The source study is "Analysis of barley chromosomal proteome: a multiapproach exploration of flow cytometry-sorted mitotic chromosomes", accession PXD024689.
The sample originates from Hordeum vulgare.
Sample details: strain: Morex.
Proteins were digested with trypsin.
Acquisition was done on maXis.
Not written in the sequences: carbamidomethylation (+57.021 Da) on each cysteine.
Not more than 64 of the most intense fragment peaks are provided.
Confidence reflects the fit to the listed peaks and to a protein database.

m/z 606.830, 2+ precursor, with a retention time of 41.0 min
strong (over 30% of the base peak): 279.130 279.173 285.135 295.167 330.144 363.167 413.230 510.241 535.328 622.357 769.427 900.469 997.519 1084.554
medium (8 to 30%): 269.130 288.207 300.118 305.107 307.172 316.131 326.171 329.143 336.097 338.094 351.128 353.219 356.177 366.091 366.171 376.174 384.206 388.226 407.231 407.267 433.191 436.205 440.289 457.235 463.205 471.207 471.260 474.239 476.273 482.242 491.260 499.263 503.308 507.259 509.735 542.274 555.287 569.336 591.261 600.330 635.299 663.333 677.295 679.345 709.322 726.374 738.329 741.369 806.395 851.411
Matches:
1) KSPMFSQFIK - 99%
Modifications: none
Matched intensity: 34%
Bond coverage: 7 of 9
Peaks accounted for:
ion	m/z
SPM internal	316.131
FSQ internal	363.167
PMF internal	376.174
y3	407.267
SPMF internal	463.205
y8^2	499.263
y4	535.328
PMFSQ internal	591.261
y5	622.357
PMFSQF internal	738.329
y6	769.427
b7	806.395
y7	900.469
y8	997.519
y9	1084.554